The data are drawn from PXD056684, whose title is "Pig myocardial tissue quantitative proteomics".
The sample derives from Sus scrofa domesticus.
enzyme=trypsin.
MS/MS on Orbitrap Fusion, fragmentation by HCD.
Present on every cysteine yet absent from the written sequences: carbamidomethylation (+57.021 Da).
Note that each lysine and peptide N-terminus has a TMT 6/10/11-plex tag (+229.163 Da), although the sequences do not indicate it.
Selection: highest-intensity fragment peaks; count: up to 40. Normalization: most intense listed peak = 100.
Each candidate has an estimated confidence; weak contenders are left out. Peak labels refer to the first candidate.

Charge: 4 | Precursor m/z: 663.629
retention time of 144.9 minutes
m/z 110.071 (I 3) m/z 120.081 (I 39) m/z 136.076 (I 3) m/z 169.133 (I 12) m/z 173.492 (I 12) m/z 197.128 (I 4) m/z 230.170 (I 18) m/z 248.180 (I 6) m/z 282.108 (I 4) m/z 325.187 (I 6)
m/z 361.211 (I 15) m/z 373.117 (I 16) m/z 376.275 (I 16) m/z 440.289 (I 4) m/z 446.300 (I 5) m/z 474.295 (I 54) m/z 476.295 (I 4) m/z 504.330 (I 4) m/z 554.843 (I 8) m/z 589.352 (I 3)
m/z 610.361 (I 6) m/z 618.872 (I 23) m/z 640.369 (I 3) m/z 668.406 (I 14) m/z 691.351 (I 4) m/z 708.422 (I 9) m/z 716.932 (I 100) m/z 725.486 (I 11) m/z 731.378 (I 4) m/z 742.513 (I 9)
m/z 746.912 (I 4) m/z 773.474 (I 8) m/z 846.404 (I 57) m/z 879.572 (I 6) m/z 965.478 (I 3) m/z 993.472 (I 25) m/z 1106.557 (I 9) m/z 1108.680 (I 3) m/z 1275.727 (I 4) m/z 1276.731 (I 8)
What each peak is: {"y1+ +K": 376.275, "y4+ +PIR": 742.513, "y5+ +H": 879.572, "y5++": 440.289, "y7+ +TQ": 1108.680, "y7++": 554.843, "y8++ +Q": 618.872, "y9++ +V": 668.406, "y10++ +P": 716.932, "y11++ +I": 773.474, "b1+ +M": 361.211, "b2+ +I": 474.295, "b4+ +PC": 731.378, "b5+ +D": 846.404, "b6+ +F": 993.472, "b7+ +L": 1106.557, "y4-NH3+": 725.486, "y8-NH3++": 610.361, "y10-NH3++": 708.422, "a2+": 446.300, "a6+": 965.478, "internal PV-CO": 169.133, "internal PV": 197.128, "internal PVQ": 325.187, "internal PCD": 373.117, "internal PVQTQH": 691.351, "Imm-H": 110.071, "Imm-F": 120.081, "cleaved tag": 230.170}
Proposed sequence: MIPCDFLIPVQTQHPIRK
Conf.: very high
Modified residues: only the fixed ones
Monoisotopic mass: 2650.4857 Da
Bond coverage: 13 of 17
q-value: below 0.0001
Stretches of unproven order: P3-C4, T12-Q13, P15-R17